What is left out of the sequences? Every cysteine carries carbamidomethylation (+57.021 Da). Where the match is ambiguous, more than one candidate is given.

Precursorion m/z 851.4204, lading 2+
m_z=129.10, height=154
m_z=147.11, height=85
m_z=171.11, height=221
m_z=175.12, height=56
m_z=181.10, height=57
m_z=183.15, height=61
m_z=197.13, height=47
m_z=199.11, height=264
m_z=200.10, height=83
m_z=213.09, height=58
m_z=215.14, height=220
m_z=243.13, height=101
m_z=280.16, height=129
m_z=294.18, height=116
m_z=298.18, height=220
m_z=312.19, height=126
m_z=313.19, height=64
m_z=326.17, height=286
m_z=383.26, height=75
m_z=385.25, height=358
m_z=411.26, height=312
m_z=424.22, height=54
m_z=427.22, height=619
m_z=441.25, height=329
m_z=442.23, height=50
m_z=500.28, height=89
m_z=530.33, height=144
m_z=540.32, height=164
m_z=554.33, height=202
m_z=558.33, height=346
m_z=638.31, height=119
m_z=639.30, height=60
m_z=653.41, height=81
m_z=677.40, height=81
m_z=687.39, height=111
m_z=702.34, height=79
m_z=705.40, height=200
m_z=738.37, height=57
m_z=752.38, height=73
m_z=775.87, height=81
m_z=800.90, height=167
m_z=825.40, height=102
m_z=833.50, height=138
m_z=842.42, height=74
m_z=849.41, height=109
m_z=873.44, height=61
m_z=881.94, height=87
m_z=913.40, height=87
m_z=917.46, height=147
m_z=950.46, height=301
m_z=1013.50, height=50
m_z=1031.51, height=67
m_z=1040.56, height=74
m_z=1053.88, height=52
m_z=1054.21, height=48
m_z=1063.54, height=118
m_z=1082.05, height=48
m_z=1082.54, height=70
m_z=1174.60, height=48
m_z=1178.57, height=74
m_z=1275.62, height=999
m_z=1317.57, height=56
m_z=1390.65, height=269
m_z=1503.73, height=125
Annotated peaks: y1 +R (175.12), y3 +PL (385.25), y4 +D (500.28), y6 +SD (702.34), y7 +F (849.41), y8 +T (950.46), y9 +I (1063.54), y10 +D (1178.57), y11 +P (1275.62), y11^2+ (638.31), y12 +D (1390.65), y13 +L (1503.73), y14^2+ +P (800.90), b2 +TP (199.11), b3 +L (312.19), b4 +D (427.22), b6 +PD (639.30), b7 +I (752.38), b12 (1317.57), b2-H2O (181.10), b3-H2O (294.18), a2 (171.11), parent-H2O^2+ (842.42), internal IT-H2O (197.13), internal DP (213.09), internal IT (215.14), internal PLD (326.17)
First choice: TPLDPDITFSDDPLR (confident, 99%)
Modifications: none
Formula: C75H116N18O27
Precursor error: +0.3 ppm
Intensity explained: 55%
Bond coverage: 12 of 14
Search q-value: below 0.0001
Order not fixed by the main ion series: S10-D11, P13-L14

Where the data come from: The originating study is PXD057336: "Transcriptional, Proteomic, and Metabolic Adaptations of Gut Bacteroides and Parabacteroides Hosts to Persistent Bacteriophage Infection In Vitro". The proteins were cleaved with trypsin. Run on Orbitrap Exploris 480, fragmented with HCD.